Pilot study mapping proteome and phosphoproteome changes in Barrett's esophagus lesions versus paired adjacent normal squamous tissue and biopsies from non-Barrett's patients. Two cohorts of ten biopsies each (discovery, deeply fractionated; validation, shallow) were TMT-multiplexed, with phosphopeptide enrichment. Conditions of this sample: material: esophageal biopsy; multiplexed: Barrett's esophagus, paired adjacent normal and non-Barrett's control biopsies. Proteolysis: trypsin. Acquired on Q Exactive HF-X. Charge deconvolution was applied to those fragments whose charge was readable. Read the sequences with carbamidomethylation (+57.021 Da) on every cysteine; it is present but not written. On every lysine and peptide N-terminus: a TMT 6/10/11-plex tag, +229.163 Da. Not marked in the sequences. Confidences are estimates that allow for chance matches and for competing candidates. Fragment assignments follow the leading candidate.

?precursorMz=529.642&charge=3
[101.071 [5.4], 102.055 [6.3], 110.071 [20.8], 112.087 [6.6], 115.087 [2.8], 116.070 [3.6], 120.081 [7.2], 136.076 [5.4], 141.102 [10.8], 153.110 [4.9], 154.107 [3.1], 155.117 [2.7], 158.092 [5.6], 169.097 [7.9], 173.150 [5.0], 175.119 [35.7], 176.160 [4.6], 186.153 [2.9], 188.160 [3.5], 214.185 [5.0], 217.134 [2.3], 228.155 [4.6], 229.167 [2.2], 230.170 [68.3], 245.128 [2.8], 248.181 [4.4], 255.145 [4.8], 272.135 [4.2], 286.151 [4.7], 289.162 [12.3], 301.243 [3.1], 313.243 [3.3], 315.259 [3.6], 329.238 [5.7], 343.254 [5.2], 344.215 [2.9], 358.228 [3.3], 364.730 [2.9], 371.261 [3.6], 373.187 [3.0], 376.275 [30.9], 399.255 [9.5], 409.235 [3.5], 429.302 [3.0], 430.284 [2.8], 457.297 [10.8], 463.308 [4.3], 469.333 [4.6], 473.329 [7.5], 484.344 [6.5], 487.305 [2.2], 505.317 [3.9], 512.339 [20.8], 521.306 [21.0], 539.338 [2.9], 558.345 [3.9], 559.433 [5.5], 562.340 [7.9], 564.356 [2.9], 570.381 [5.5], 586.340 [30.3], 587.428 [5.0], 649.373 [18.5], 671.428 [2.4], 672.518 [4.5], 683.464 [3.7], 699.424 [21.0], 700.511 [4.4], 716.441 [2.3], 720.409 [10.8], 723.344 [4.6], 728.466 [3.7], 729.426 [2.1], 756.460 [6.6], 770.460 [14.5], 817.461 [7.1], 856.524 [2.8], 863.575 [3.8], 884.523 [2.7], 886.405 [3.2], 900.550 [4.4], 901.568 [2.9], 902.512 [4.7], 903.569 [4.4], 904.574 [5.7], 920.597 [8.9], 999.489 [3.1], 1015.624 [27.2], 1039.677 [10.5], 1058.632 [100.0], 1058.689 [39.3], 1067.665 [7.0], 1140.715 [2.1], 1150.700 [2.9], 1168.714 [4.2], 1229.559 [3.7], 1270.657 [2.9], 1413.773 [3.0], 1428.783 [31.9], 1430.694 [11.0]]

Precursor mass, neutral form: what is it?
1585.904 Da [(m/z − 1.00728) × 3].

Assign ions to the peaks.
imm Q (101.071), imm E (102.055), whole tag (230.170), a1 (301.243), b1 (329.238), y1 (376.275), y6++ (409.235), a2 (429.302), b2 (457.297), y2-H2O (487.305), y2 (505.317), a3 (558.345), y3 (562.340), b3 (586.340), y4 (649.373), a4 (671.428), b4 (699.424), y5 (720.409), b5 (770.460), y6 (817.461)

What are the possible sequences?
VQELAPASGEK
Confidence: secure

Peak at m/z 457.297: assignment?
What appears at m/z 457.297 is b2, namely the first 2 residues (VQ), charge 1+.

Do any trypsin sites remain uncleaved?
Missed cleavages: none.

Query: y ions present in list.
y1, y2, y3, y4, y5 and y6.

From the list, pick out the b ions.
b1, b2, b3, b4 and b5.